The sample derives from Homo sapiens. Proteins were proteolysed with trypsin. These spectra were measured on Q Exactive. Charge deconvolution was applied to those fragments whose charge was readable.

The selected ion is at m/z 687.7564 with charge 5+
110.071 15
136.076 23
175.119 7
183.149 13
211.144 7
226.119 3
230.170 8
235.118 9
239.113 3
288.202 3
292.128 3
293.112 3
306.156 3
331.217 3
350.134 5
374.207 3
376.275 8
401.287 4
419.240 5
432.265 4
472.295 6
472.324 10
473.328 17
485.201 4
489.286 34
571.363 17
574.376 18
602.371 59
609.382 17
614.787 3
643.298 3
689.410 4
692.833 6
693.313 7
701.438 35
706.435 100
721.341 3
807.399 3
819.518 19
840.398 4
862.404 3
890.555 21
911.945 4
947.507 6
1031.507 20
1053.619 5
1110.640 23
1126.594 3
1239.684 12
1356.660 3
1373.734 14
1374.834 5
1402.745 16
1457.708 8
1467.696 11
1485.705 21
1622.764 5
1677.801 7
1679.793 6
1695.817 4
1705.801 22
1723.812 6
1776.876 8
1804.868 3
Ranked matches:
* (tmt)-TTGIVMDSGDGVTHTVPIYEGYALPHAILR and a sodium ion in place of a proton (+21.982 Da), position not fixed by the fragments (prob. 90%)
Peak assignments:
immonium H	110.071
immonium Y	136.076
y1	175.119
PI-CO internal	183.149
PI internal	211.144
cleaved tag	230.170
PH internal	235.118
TH internal	239.113
y2	288.202
GYA internal	292.128
YE internal	293.112
PHA internal	306.156
b1	331.217
YEG internal	350.134
PIY internal	374.207
y3	401.287
ALPH internal	419.240
b2	432.265
y4	472.324
b3	489.286
a4	574.376
b4	602.371
y5	609.382
y6-NH3	689.410
b5	701.438
y6	706.435
y7	819.518
b15++	862.404
y8	890.555
b16++	911.945
b7	947.507
y9	1053.619
y10	1110.640
y11	1239.684
y12	1402.745
a13	1457.708
b13-H2O	1467.696
b13	1485.705
b14	1622.764
a15	1695.817
b15-H2O	1705.801
b15	1723.812
b16-H2O	1804.868